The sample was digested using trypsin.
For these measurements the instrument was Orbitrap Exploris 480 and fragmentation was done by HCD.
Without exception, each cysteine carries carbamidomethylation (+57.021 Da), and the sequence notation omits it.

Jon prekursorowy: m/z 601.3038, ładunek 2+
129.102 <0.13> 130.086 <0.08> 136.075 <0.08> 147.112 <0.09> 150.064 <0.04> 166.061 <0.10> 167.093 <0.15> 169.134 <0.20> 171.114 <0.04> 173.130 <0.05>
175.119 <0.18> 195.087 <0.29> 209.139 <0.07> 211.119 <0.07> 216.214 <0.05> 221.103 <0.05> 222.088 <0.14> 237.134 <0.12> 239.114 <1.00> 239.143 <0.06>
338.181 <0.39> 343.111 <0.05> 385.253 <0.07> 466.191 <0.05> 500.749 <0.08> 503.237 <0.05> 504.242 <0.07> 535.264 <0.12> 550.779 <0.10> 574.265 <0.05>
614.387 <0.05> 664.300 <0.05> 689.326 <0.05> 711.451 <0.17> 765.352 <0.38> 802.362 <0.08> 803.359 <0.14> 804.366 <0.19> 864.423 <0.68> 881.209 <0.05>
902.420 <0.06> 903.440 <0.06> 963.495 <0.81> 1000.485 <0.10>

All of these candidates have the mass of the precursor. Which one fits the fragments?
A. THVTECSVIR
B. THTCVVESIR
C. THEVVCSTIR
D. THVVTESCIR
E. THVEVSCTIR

Candidate D, THVVTESCIR. Counting the matched b and y ions gives 6 for A, 4 for B, 4 for C, 9 for D and 6 for E.

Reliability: 99%
Labelled peaks: {"y1": 175.12, "internal-HV-CO": 209.14, "a2": 211.12, "b2-H2O": 221.10, "internal-HV": 237.13, "b2": 239.11, "b3": 338.18, "y4": 535.26, "y9(2+)": 550.78, "y5": 664.30, "y6": 765.35, "y7": 864.42, "y8": 963.50}